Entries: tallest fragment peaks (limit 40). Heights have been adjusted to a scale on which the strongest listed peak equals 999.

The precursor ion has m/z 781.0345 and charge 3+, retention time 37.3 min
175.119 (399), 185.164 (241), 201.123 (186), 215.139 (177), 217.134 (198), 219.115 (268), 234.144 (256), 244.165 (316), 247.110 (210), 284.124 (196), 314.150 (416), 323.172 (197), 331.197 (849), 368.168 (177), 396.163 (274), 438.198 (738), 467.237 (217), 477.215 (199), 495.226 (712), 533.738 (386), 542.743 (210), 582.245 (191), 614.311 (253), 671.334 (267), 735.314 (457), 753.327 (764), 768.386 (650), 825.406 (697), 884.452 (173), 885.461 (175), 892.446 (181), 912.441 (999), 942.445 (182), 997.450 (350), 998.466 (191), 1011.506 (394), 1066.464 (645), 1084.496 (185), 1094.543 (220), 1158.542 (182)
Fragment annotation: y2+ +SK = 234.14, y3+ +P = 331.20, y6+ +PAD = 614.31, y7+ +G = 671.33, y8+ +P = 768.39, y9+ +G = 825.41, y10+ +S = 912.44, y11+ +V = 1011.51, y12+ +M(+15.99) = 1158.54, b4+ = 396.16, b5+ +V = 495.23, b8+ +NGS = 753.33, b10+ +PF = 997.45, b11++ +S = 542.74, y12-CH4SO+ = 1094.54, b5-H2O+ = 477.22, b8-H2O+ = 735.31, b11-H2O+ = 1066.46, b11-H2O++ = 533.74, a4+ = 368.17, a5+ = 467.24, int VM(+15.99)-CO = 219.12, int VM(+15.99) = 247.11, int PAD = 284.12, int PGPA = 323.17, int PGPAD = 438.20
Rank 1: SGNHVNGSPFSVM(+15.99)VSGPGPADPSK (very strong)
Theoretical neutral mass: 2340.0805 Da
Measured neutral mass: 2340.082 Da
Residues whose order the peaks leave open: S1-H4, N6-S8, P9-F10, P19-D21, S23-K24

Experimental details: The peptides come from proteins digested with trypsin. Instrument = Orbitrap Fusion Lumos.